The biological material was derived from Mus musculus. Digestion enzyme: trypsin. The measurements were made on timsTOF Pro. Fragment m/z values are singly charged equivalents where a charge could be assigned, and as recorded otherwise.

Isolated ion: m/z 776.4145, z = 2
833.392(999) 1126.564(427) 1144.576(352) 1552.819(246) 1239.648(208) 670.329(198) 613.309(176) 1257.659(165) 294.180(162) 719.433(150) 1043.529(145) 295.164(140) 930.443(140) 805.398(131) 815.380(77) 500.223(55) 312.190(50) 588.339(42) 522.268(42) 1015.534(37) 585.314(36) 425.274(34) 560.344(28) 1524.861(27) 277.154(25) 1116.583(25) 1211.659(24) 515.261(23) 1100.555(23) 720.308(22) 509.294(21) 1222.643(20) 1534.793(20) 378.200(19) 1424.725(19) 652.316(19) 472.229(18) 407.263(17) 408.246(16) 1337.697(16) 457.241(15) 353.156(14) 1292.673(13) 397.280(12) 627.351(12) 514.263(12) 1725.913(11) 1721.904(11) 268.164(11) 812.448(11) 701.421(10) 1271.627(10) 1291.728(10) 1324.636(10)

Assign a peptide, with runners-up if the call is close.
HSQFIGYPITLYL
Assignment confidence: high, 99%

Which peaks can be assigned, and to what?
295.164 y(2) | 408.246 y(3) | 509.294 y(4) | 719.433 y(6) | 353.156 b(3) | 500.223 b(4) | 613.309 b(5) | 670.329 b(6) | 833.392 b(7) | 930.443 b(8) | 1043.529 b(9) | 522.268 b(9) 2+ | 1144.576 b(10) | 1257.659 b(11) | 277.154 y(2)-H2O | 701.421 y(6)-H2O | 652.316 b(6)-H2O | 815.380 b(7)-H2O | 1126.564 b(10)-H2O | 1239.648 b(11)-H2O | 472.229 a(4) | 585.314 a(5) | 805.398 a(7) | 1015.534 a(9) | 1116.583 a(10) | 294.180 internal PIT-H2O | 312.190 internal PIT | 378.200 internal TLY | 425.274 internal PITL | 588.339 internal PITLY

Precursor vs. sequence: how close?
Expected m/z 776.4139; deviation +0.7 ppm.

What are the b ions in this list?
b3, b4, b5, b6, b7, b8, b9, b10 and b11.